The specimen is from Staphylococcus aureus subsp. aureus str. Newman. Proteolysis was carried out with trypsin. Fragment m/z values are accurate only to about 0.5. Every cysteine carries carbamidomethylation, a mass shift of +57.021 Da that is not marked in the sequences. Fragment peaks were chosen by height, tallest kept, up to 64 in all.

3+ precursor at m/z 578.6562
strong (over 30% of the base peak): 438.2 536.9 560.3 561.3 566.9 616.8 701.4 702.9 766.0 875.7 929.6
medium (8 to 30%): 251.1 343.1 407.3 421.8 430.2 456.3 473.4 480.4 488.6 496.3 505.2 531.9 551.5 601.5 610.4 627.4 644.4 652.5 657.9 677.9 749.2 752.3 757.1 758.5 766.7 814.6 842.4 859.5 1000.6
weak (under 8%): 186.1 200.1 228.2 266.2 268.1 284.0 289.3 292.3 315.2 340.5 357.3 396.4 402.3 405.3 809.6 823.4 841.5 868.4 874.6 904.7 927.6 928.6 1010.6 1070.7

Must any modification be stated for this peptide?
Yes. Reportable: a heavy SILAC label on K16.

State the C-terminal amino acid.
K, that is, lysine.

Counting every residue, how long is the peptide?
The peptide has 16 residues.

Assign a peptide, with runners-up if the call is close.
ANESLENTPNLLAVLK[+8.0142]
How sure: 0.99

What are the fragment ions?
551.5 y5 | 875.7 y8 | 610.4 y11 2+ | 186.1 b2 | 315.2 b3 | 402.3 b4 | 644.4 b6 | 758.5 b7 | 859.5 b8 | 1070.7 b10 | 601.5 y11-H2O 2+ | 657.9 y12-H2O 2+ | 627.4 b6-NH3 | 841.5 b8-H2O | 430.2 b8 2+ or y8-NH3 2+ | 438.2 y4 or y8 2+

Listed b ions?
b2, b3, b4, b6, b7, b8 and b10.

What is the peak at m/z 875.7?
m/z 875.7 is assigned as y8, that is, the last 8 residues (PNLLAVLK), charge 1+.

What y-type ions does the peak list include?
y5, y8 and y11.

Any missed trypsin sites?
None were missed.